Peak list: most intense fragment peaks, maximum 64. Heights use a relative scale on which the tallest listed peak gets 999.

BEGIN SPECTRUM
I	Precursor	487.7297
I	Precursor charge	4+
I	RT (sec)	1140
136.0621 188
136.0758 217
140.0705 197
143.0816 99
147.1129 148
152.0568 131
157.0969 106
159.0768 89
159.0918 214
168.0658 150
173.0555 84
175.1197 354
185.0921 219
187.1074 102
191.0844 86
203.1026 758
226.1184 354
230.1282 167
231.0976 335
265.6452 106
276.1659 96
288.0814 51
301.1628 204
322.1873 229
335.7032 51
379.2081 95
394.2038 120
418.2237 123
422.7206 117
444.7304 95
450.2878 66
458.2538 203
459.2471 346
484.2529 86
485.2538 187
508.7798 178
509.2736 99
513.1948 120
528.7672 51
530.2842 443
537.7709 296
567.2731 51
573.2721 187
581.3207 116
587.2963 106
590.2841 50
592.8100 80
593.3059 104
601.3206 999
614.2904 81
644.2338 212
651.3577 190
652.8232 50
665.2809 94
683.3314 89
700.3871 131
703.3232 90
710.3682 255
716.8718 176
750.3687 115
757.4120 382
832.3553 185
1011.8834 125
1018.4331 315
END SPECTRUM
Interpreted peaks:
m/z 143.0816: internal AA
m/z 157.0969: internal GV
m/z 175.1197: y(1)
m/z 203.1026: a(2)
m/z 230.1282: y(3)++
m/z 231.0976: b(2)
m/z 265.6452: y(4)++
m/z 301.1628: y(5)++
m/z 322.1873: y(2)
m/z 379.2081: y(7)++
m/z 459.2471: y(3)
m/z 530.2842: y(4)
m/z 573.2721: y(15)+++
m/z 601.3206: y(5)
m/z 700.3871: y(6)
m/z 750.3687: y(13)++
m/z 757.4120: y(7)
Putative peptide: TESMDRVNEEGVAAHFR, very high
Modifications: none; Matched intensity: 44%; Bonds covered: 9 of 16; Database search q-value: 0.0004; Protein: GTP pyrophosphokinase rsh (spoT, A0A0H3C9W6); Protein positions: 344-360; Taxon: Caulobacter vibrioides; Measured neutral mass: 1946.890 Da

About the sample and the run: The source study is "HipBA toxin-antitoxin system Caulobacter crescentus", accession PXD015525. organism=Caulobacter vibrioides NA1000. Recorded for this sample: strain: NA1000; material: cells; genotype: wild type; time: exponential phase; medium: PYE; extract: SCX fraction, IMAC phosphopeptide enrichment. Enzyme used for proteolysis: trypsin. Acquisition details: instrument Q Exactive, fragmentation HCD.